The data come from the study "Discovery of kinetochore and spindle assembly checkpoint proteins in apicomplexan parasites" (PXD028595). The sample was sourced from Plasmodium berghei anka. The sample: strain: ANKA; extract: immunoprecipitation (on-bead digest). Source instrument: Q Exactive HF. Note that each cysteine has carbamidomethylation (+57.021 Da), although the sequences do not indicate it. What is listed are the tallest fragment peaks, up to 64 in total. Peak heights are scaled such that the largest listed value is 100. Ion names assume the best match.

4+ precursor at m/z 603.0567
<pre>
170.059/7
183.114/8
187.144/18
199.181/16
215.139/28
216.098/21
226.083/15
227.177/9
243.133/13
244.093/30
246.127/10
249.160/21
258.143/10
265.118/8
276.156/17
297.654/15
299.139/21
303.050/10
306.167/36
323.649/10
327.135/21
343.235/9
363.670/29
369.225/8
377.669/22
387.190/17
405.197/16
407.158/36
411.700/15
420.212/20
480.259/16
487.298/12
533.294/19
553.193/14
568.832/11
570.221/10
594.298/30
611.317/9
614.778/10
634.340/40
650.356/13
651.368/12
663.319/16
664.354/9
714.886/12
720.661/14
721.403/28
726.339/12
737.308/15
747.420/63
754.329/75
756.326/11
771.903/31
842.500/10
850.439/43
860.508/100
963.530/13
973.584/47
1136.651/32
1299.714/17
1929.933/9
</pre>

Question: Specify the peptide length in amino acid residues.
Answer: Residue count: 19.

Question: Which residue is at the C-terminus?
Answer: Lysine [K].

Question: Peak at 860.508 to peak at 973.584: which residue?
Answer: Observed 113.076, residue mass 113.084, matched to leucine or isoleucine (L/I).

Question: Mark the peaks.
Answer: 276.156: y2; 405.197: y3; 533.294: y4; 634.340: y5; 747.420: y6; 860.508: y7; 973.584: y8; 487.298: y8^2; 1136.651: y9; 568.832: y9^2; 1299.714: y10; 650.356: y10^2; 714.886: y11^2; 771.903: y12^2; 1929.933: y15; 215.139: b2; 480.259: b4; 594.298: b5; 297.654: b5^2; 754.329: b6; 377.669: b6^2; 258.143: y2-18; 387.190: y3-18; 842.500: y7-18; 737.308: b6-17; 187.144: a2; 726.339: a6; 199.181: internal IL-28; 216.098: internal NE-28; 226.083: internal NE-18; 227.177: internal IL; 244.093: internal NE; 299.139: internal YY-28; 327.135: internal YY; 343.235: internal LTK; 407.158: internal NEY; 570.221: internal NEYY

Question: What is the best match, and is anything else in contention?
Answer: LTHQNCINEYYILLTKEEK (prob. 99%)